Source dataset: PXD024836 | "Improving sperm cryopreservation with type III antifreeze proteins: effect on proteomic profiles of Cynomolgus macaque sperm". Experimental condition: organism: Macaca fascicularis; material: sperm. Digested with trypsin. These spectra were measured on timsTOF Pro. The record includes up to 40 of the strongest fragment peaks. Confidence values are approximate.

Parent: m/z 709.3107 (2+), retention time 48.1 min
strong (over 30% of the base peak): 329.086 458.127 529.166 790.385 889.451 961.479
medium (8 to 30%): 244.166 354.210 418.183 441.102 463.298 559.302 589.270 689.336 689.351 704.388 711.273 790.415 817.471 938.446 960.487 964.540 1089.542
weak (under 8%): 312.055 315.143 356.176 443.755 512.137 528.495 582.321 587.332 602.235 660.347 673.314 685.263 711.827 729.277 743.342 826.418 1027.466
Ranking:
1. C[Carbamidomethyl]GQ[Ammonia-loss]EAVTMWQPK: 75%
2. another sequence or form: 25%
Ions assigned: 244.166 (y2); 689.351 (y5); 790.385 (y6); 889.451 (y7); 960.487 (y8); 1089.542 (y9); 329.086 (b3); 458.127 (b4); 529.166 (b5); 729.277 (b7); 354.210 (y3-H2O); 441.102 (b4-NH3); 512.137 (b5-NH3); 711.273 (b7-H2O); 315.143 (int WQ)